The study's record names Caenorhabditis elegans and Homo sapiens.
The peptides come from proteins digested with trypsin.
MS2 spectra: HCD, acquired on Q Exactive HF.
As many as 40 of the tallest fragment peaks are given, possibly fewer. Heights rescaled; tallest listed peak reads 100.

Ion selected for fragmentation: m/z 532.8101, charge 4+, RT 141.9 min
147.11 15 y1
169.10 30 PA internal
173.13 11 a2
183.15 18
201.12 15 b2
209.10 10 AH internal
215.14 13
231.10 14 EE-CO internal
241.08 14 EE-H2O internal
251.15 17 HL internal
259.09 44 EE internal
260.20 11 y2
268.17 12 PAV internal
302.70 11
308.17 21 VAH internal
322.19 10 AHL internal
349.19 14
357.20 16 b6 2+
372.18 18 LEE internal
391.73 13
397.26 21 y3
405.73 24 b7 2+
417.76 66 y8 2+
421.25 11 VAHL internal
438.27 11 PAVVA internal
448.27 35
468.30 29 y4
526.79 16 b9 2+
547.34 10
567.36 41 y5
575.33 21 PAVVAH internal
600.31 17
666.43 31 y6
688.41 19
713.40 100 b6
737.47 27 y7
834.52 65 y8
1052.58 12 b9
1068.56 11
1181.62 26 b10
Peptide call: LSLRENPLEEIPAVVAHLK (confidence 0.99)
Chemical formula: C96H162N26O28 | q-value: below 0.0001 | From protein: LRRCT domain-containing protein (lron-7, A0A4V0IJI7) | Protein positions: 377-395 | Taxon: Caenorhabditis elegans